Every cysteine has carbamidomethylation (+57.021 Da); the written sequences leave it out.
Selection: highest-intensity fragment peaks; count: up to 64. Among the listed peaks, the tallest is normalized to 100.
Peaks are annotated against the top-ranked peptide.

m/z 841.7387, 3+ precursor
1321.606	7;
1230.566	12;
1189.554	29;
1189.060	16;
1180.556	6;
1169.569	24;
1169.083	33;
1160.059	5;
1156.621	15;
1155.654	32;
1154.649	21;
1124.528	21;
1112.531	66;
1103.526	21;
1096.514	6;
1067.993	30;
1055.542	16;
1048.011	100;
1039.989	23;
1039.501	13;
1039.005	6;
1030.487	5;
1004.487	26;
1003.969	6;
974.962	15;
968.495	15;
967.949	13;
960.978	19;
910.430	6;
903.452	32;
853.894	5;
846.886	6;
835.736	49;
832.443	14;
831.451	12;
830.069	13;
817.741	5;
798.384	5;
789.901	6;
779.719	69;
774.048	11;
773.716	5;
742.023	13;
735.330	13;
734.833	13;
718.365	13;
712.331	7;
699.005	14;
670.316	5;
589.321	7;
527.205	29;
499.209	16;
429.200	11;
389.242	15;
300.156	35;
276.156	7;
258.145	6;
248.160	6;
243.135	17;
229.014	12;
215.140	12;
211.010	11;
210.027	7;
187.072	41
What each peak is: 276.156 y2 +EK, 389.242 y3 +L, 589.321 y5 +AE, 718.365 y6 +E, 831.451 y7 +L, 1055.542 y9 +SH, 789.901 y13²⁺, 960.978 y16²⁺ +DQV, 1004.487 y17²⁺ +S, 1048.011 y18²⁺ +S, 1112.531 y19²⁺ +E, 742.023 y19³⁺, 1169.083 y20²⁺ +L, 779.719 y20³⁺, 187.072 b2 +GE, 300.156 b3 +L, 429.200 b4 +E, 1230.566 b11, 734.833 b13²⁺ +HT, 846.886 b15²⁺ +SH, 967.949 b17²⁺ +LE, 1067.993 b19²⁺ +AE, 1124.528 b20²⁺ +L, 1189.060 b21²⁺ +E, 258.145 y2-H2O, 1039.005 y18-H2O²⁺, 1039.501 y18-NH3²⁺, 1103.526 y19-H2O²⁺, 1160.059 y20-H2O²⁺, 1180.556 b21-NH3²⁺, 835.736 parent-H2O³⁺, 215.140 int. EL-CO, 243.135 int. EL, 735.330 b13²⁺ isotope, 1189.554 b21²⁺ isotope
Potential peptides:
1) GELESSDQVREHTSHLEAELEK [near certain, 99%]
Mods: none
Elemental formula: C104H167N31O42
Explained intensity: 68%
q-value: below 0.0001
Source protein: Ribosome-binding protein 1 (Rrbp1, Q99PL5)
Protein positions: 1385-1406
Precursor neutral mass: 2522.194 Da
Order not fixed by the main ion series: G1-E2, D7-V9, R10-E11, H12-T13, S14-H15, A18-E19

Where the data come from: Origin (species): Mus musculus. Conditions of this sample: material: primary hepatocytes; genotype: liver-specific Cluh knockout. Proteins were proteolysed with trypsin. Instrument used: Q Exactive. Fragmentation used: HCD.